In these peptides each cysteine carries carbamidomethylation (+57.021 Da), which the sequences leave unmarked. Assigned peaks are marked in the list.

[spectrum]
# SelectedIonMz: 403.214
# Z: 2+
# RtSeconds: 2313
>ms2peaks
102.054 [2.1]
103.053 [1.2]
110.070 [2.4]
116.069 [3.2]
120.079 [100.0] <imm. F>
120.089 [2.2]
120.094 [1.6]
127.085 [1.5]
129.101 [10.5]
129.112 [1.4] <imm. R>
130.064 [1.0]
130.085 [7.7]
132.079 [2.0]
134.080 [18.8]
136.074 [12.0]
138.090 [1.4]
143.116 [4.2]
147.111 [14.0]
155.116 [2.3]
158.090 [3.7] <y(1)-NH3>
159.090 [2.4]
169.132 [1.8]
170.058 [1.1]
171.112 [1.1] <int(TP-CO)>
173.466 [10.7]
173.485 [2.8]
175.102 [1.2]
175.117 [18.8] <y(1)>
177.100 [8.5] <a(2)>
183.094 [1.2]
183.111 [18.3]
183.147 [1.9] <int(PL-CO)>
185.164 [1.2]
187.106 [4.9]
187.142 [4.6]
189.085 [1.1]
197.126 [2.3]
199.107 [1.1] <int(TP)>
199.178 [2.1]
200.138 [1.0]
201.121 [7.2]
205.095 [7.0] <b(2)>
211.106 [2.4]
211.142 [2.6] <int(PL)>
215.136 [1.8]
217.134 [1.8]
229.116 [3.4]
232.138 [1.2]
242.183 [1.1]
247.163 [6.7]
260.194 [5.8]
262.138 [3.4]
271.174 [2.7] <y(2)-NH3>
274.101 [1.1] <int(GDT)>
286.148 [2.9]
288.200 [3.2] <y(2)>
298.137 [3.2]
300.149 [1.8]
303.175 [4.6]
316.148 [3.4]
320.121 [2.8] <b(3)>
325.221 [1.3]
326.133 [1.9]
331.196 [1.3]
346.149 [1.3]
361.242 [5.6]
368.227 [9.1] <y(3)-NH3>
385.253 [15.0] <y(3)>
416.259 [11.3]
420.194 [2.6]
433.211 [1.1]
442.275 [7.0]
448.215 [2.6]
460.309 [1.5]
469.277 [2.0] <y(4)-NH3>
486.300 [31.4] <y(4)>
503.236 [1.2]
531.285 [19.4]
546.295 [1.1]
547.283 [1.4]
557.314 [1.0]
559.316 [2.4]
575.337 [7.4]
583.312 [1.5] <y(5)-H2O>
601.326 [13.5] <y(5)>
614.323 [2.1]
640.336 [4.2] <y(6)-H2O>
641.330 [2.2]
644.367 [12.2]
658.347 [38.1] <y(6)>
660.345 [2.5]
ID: FGDTPLR 99%
Elemental formula: C36H56N10O11
Calculated monoisotopic mass: 804.4130 Da
Matched intensity: 49%
Backbone bonds with an ion: 6 of 6
Observed mass: 804.413 Da

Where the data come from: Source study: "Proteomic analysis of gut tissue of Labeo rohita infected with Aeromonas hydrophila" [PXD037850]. The analysed material came from Labeo rohita. Proteomic comparison of intestine tissue of Labeo rohita (rohu) infected with Aeromonas hydrophila versus PBS-injected controls, sampled 48 hours after challenge. Label-free discovery proteomics on four pooled samples per group, with targeted SRM validation. SDS lysis, FASP trypsin digestion, C18 tip cleanup; 1 ug peptides on Easy-nLC 1200 with Orbitrap Fusion, 120 min gradient, DDA, label-free quantification. Experimental condition: material: intestine tissue; treatment: vehicle (PBS injection); time: 48 hours post infection. Proteins were proteolysed with trypsin. Data were collected with HCD fragmentation on Orbitrap Fusion.